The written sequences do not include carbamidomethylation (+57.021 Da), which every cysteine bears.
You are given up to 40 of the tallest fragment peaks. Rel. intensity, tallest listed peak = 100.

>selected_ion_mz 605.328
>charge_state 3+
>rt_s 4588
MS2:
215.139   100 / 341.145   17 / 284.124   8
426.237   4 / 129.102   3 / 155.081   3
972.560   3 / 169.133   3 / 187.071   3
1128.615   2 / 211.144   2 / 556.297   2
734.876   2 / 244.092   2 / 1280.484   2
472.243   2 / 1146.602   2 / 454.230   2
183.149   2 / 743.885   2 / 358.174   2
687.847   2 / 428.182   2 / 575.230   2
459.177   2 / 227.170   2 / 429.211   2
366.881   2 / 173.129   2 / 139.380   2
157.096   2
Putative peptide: IPLKQYGTASSPGEGLPV (probable, 90%)
Calculated monoisotopic mass: 1812.9622 Da; Explained intensity: 81%; Bonds covered: 5 of 17; Measured neutral mass: 1812.962 Da
What each peak is: 155.081 -> internal PG | 183.149 -> a2 | 187.071 -> internal GE | 211.144 -> b2 | 215.139 -> y2 | 244.092 -> internal GEG | 284.124 -> internal PGE | 341.145 -> internal PGEG | 454.230 -> internal PGEGL | 734.876 -> b15-H2O^2+ | 743.885 -> b15^2+ | 972.560 -> b9 | 1128.615 -> b11-H2O | 1146.602 -> b11

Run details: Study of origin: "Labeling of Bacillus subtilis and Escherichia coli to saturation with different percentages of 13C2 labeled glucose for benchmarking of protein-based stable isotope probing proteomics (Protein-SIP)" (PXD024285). Species in the dataset: Escherichia coli and Bacillus subtilis subsp. subtilis 6051-HGW. Sample details: strain: ATCC 6051; material: cells; medium: Bacillus minimal medium with glucose; treatment: glucose-2-13C labeling; dose: 0% 13C2 glucose (natural abundance). Peptides were generated by digestion with trypsin. Fragmentation was carried out by HCD, with Q Exactive Plus as the instrument.